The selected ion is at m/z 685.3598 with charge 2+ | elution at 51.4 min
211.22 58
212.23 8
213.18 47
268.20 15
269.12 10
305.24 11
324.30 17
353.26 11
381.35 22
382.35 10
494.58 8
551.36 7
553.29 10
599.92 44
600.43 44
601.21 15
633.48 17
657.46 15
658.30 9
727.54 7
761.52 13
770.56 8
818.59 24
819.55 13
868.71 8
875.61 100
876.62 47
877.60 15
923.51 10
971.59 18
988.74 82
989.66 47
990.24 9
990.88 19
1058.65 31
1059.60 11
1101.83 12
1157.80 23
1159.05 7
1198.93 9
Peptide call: VIVSGGSIGEMALH
Estimated confidence: high
Close rivals: -
Mods: none | Molecular formula: C59H100N16O19S | Calculated monoisotopic mass: 1368.7071 Da | Error: -1.5 ppm | Share of listed intensity explained: 26% | Backbone bonds with an ion: 5 of 13 | Organism: Arabidopsis thaliana | Measured neutral mass: 1368.705 Da
Explained peaks:
213.18  b2
381.35  b4-H2O
600.43  y5 or b7
657.46  y6
770.56  y7 or b9
971.59  y10
1058.65  y11
1059.60  y11 isotope
1101.83  b12
1157.80  y12

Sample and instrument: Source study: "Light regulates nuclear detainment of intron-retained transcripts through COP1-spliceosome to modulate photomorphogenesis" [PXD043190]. This sample is of Arabidopsis thaliana origin. Recorded for this sample: genotype: DCS4 overexpression (Flag tag); treatment: immunoprecipitation bait DCS4 (Flag tag). The proteins had been digested by trypsin. Setup: Orbitrap Fusion, HCD. Fragment tolerance: 0.5 m/z.